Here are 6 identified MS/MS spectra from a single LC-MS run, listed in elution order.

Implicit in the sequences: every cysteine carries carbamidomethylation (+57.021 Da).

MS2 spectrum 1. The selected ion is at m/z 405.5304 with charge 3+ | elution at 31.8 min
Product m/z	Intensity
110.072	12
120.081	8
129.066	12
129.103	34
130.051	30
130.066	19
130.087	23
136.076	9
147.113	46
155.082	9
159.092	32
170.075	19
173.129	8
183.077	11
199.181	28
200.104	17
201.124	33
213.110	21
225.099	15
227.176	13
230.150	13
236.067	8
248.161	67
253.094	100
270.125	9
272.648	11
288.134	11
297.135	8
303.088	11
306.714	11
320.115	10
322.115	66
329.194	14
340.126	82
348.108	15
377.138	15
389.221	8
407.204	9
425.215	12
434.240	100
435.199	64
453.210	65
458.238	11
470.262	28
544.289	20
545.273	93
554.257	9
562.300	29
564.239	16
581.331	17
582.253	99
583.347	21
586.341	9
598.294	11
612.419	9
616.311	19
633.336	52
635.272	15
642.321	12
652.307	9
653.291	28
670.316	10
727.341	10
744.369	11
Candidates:
  DHSLEAQWTK 99%
Precursor error: -2.8 ppm | Source protein: Procathepsin L (CTSL, P07711) | Organism: Homo sapiens | Precursor neutral mass: 1213.569 Da
Peak annotations: 147.113: y1 +K, 248.161: y2 +T, 434.240: y3 +W, 562.300: y4 +Q, 633.336: y5 +A, 253.094: b2 +DH, 340.126: b3 +S, 453.210: b4 +L, 582.253: b5 +E, 653.291: b6 +A, 129.103: y1-H2O, 130.087: y1-NH3, 230.150: y2-H2O, 544.289: y4-H2O, 545.273: y4-NH3, 272.648: y4-H2O++, 616.311: y5-NH3, 744.369: y6-H2O, 322.115: b3-H2O, 435.199: b4-H2O, 564.239: b5-H2O, 225.099: a2, 425.215: a4, 554.257: a5, 173.129: SL-CO internal, 200.104: AQ internal, 201.124: SL internal, 270.125: WT-H2O internal, 288.134: WT internal, 110.072: immonium H, 159.092: immonium W

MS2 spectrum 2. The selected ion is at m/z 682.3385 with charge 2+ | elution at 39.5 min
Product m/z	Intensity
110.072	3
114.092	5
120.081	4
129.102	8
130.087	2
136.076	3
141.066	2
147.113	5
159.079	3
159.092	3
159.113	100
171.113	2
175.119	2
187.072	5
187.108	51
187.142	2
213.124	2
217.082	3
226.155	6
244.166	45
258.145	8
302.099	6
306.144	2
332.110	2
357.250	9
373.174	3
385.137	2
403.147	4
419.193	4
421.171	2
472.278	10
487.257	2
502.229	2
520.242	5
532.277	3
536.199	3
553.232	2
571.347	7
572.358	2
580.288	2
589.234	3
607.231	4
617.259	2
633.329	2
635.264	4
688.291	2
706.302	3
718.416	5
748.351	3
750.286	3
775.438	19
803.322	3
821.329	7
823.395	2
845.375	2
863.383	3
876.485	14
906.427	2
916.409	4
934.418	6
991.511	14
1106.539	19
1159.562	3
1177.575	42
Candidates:
  SVAN(deam)DTGFVDIPK 99%
Precursor error: -3.1 ppm | Source protein: Procathepsin L (CTSL, P07711) | Organism: Homo sapiens | Precursor neutral mass: 1362.662 Da
Peak annotations: 147.113: y1 +K, 244.166: y2 +P, 357.250: y3 +I, 472.278: y4 +D, 571.347: y5 +V, 718.416: y6 +F, 775.438: y7 +G, 876.485: y8 +T, 991.511: y9 +D, 1106.539: y10 +N(deam), 1177.575: y11 +A, 187.108: b2 +SV, 258.145: b3 +A, 373.174: b4 +N(deam), 129.102: y1-H2O, 130.087: y1-NH3, 226.155: y2-H2O, 487.257: y9-H2O++, 1159.562: y11-H2O, 580.288: y11-H2O++, 159.113: a2, 171.113: VA internal, 187.072: AN(deam) internal, 217.082: DT internal, 302.099: AN(deam)D internal, 306.144: TGF internal, 332.110: N(deam)DT internal, 403.147: AN(deam)DT internal, 419.193: GFVD internal, 421.171: DTGF internal, 120.081: immonium F

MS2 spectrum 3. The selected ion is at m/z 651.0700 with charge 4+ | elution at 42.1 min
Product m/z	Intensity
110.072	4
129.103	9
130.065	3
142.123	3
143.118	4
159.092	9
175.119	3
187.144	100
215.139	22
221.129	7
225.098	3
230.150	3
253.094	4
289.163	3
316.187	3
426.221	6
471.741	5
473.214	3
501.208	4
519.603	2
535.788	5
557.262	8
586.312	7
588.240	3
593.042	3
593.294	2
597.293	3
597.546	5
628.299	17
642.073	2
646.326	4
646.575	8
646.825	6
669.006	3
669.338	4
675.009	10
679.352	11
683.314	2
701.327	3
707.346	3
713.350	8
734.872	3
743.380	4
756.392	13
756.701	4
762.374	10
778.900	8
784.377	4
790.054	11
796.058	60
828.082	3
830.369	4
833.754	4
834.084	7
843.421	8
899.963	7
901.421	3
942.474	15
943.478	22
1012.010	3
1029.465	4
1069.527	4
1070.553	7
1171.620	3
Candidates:
  TLTFDHSLEAQWTKWKAMHNR selected as M+1 90%
Source protein: Procathepsin L (CTSL, P07711) | Organism: Homo sapiens | Precursor neutral mass: 2600.251 Da (M+1 peak)
Peak annotations: 175.119: y1 +R, 289.163: y2 +N, 426.221: y3 +H, 557.262: y4 +M, 628.299: y5 +A, 756.392: y6 +K, 942.474: y7 +W, 471.741: y7++, 535.788: y8++ +K, 1171.620: y9 +T, 586.312: y9++, 679.352: y10++ +W, 743.380: y11++ +Q, 778.900: y12++ +A, 519.603: y12+++, 843.421: y13++ +E, 899.963: y14++ +L, 943.478: y15++ +S, 1012.010: y16++ +H, 675.009: y16+++, 1069.527: y17++ +D, 713.350: y17+++, 762.374: y18+++ +F, 796.058: y19+++ +T, 597.293: y19++++, 833.754: y20+++ +L, 215.139: b2 +TL, 316.187: b3 +T, 734.872: y11-NH3++, 187.144: a2, 646.326: parent-H2O++++, 646.575: parent-NH3++++, 225.098: HS internal, 230.150: TK internal, 253.094: DH internal, 501.208: TFDH internal, 110.072: immonium H, 159.092: immonium W, 597.546: y19++++ isotope, 646.825: parent-NH3++++ isotope, 834.084: y20+++ isotope

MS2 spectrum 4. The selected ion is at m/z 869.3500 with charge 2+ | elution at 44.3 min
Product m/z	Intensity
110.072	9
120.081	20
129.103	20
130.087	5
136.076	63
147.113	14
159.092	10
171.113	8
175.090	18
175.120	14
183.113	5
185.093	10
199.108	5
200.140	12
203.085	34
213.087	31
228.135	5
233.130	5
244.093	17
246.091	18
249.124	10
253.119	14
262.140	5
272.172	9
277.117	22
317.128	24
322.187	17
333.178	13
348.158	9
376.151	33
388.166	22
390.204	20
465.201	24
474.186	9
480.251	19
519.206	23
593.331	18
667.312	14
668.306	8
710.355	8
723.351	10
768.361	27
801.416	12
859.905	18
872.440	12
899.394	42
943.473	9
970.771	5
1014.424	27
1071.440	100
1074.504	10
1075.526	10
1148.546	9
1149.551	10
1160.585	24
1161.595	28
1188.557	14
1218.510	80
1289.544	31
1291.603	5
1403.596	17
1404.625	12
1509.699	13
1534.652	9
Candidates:
  MAMNAFGDMTSEEFR selected as M+1 90%
Source protein: Procathepsin L (CTSL, P07711) | Organism: Homo sapiens | Precursor neutral mass: 1736.685 Da (M+1 peak)
Peak annotations: 175.120: y1 +R, 322.187: y2 +F, 667.312: y5 +SEE, 768.361: y6 +T, 899.394: y7 +M, 1014.424: y8 +D, 1071.440: y9 +G, 1218.510: y10 +F, 1289.544: y11 +A, 1403.596: y12 +N, 1534.652: y13 +M, 203.085: b2 +MA, 519.206: b5 +MNA, 175.090: a2, 246.091: MN internal, 249.124: EF-CO internal, 277.117: EF internal, 317.128: AMN internal, 388.166: AMNA internal, 120.081: immonium F

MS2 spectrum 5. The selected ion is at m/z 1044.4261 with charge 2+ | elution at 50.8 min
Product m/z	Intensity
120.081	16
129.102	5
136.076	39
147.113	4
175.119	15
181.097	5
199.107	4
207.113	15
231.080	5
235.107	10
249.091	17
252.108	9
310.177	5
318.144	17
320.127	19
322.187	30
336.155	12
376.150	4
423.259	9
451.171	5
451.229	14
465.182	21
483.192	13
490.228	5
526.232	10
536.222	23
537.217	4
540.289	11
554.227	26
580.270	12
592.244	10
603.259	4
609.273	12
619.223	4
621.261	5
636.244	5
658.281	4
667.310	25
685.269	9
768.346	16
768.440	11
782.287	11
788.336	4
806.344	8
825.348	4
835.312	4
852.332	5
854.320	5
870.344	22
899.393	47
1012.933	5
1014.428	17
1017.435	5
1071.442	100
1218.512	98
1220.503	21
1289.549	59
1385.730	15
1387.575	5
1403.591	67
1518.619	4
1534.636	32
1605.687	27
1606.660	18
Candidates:
  SFTM(ox)AMNAFGDMTSEEFR 99%
Precursor error: -2.8 ppm | Source protein: Procathepsin L (CTSL, P07711) | Organism: Homo sapiens | Precursor neutral mass: 2086.838 Da
Peak annotations: 175.119: y1 +R, 322.187: y2 +F, 451.229: y3 +E, 580.270: y4 +E, 667.310: y5 +S, 768.346: y6 +T, 899.393: y7 +M, 1014.428: y8 +D, 1071.442: y9 +G, 536.222: y9++, 1218.512: y10 +F, 1289.549: y11 +A, 1403.591: y12 +N, 1534.636: y13 +M, 1605.687: y14 +A, 235.107: b2 +SF, 336.155: b3 +T, 483.192: b4 +M(ox), 554.227: b5 +A, 685.269: b6 +M, 870.344: b8 +NA, 318.144: b3-H2O, 465.182: b4-H2O, 490.228: b5-CH4SO, 782.287: b7-NH3, 852.332: b8-H2O, 207.113: a2, 526.232: a5, 231.080: TM(ox)-H2O internal, 249.091: TM(ox) internal, 320.127: TM(ox)A internal, 451.171: TM(ox)AM internal, 120.081: immonium F

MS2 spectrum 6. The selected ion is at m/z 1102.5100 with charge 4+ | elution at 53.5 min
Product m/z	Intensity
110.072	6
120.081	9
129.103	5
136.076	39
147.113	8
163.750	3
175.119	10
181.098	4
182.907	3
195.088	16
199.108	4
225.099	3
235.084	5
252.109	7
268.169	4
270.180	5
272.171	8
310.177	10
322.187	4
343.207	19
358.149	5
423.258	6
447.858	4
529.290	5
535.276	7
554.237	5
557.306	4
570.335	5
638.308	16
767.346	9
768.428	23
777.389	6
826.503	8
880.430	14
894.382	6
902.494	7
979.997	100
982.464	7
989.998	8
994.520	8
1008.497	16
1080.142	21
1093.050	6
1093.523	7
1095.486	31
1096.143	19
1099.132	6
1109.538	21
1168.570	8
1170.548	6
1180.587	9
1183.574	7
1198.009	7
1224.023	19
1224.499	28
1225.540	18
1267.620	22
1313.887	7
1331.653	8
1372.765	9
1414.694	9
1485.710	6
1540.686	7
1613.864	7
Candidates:
  (carb)-RSVDWREKGYVTPVKNQGQCGSCWAFSATGALEGQMFR 90%
Precursor error: -9.6 ppm | Source protein: Procathepsin L (CTSL, P07711) | Organism: Homo sapiens | Precursor neutral mass: 4406.011 Da
Peak annotations: 175.119: y1 +R, 322.187: y2 +F, 638.308: y5 +GQM, 767.346: y6 +E, 880.430: y7 +L, 1008.497: y9 +GA, 1109.538: y10 +T, 1180.587: y11 +A, 1267.620: y12 +S, 1414.694: y13 +F, 1485.710: y14 +A, 979.997: b16++, 120.081: immonium F, 136.076: immonium Y

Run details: This one is from Homo sapiens. Fragmentation method: HCD.